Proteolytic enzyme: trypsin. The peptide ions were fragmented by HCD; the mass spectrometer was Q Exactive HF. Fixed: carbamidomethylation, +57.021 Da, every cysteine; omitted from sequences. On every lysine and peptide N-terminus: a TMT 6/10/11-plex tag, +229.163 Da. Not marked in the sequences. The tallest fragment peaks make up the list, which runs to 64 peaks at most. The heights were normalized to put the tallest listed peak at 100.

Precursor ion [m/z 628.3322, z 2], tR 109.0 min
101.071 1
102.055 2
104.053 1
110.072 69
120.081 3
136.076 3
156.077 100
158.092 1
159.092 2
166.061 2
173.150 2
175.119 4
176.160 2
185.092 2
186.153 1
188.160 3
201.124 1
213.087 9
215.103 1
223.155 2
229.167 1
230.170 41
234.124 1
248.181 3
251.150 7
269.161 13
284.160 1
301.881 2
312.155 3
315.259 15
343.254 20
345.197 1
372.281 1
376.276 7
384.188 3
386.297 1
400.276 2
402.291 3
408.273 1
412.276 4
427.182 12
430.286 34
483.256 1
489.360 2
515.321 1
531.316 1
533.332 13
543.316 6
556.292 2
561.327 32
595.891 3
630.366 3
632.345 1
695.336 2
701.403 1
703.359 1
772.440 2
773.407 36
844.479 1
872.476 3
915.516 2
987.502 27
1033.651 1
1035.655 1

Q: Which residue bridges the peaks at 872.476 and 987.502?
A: The step is 115.026; aspartate (D) has residue mass 115.027 and matches it.

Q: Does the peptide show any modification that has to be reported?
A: No, there is none to report.

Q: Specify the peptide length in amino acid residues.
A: A total of 9 residues.

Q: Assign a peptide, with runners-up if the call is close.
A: ISMPDVDLH
Estimated probability: 99%

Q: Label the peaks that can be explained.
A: 156.077 y1, 110.072 immonium H, 230.170 cleaved tag, 773.407 b5, 430.286 b2, 561.327 b3, 987.502 b7, 343.254 b1, 315.259 a1, 269.161 y2, 533.332 a3, 427.182 PDVD internal, 213.087 PD internal, 251.150 y2-H2O, 543.316 b3-H2O, 412.276 b2-H2O, 402.291 a2, 312.155 PDV internal, 872.476 b6, 384.188 y3, 185.092 PD-CO internal, 695.336 y6, 215.103 DV internal, 483.256 y4, 844.479 a6, 104.053 immonium M

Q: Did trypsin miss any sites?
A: No missed cleavages.

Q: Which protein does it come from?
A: AHNAK nucleoprotein (Ahnak, E9Q616), residues 698 to 706.

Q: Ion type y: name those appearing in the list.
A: y1, y2, y3, y4 and y6.